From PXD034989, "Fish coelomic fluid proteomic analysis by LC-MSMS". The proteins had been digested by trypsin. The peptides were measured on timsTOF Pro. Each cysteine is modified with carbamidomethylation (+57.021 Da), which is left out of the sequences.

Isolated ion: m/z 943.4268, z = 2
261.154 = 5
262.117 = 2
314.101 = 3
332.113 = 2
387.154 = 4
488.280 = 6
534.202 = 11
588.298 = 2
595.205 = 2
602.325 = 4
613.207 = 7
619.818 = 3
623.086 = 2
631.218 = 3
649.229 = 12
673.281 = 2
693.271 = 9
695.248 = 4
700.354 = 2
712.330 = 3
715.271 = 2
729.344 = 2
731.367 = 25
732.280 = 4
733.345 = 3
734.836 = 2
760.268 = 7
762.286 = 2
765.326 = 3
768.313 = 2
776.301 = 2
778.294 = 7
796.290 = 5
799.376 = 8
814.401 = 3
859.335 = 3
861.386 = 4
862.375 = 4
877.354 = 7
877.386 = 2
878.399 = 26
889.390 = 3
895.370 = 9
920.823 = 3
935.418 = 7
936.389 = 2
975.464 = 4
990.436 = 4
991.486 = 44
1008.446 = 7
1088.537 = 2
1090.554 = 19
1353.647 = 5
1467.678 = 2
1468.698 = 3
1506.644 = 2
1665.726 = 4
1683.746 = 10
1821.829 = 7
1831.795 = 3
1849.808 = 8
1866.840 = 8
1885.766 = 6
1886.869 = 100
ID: TTSEDDFVLM[Oxidation]ENNINK [0.99]
Elemental formula: C78H124N20O32S
Monoisotopic mass: 1884.8411 Da
Backbone bonds with an ion: 11 of 15
Order taken from the database: S3-E4, N13-I14, N15-K16
Annotation: 261.154 (y2+), 488.280 (y4+), 602.325 (y5+), 731.367 (y6+), 878.399 (y7+), 991.486 (y8+), 1090.554 (y9+), 1467.678 (y12+), 1683.746 (y14+), 534.202 (b5+), 649.229 (b6+), 796.290 (b7+), 895.370 (b8+), 1008.446 (b9+), 814.401 (y7-CH4SO+), 861.386 (y7-NH3+), 1665.726 (y14-H2O+), 631.218 (b6-H2O+), 778.294 (b7-H2O+), 877.354 (b8-H2O+), 990.436 (b9-H2O+)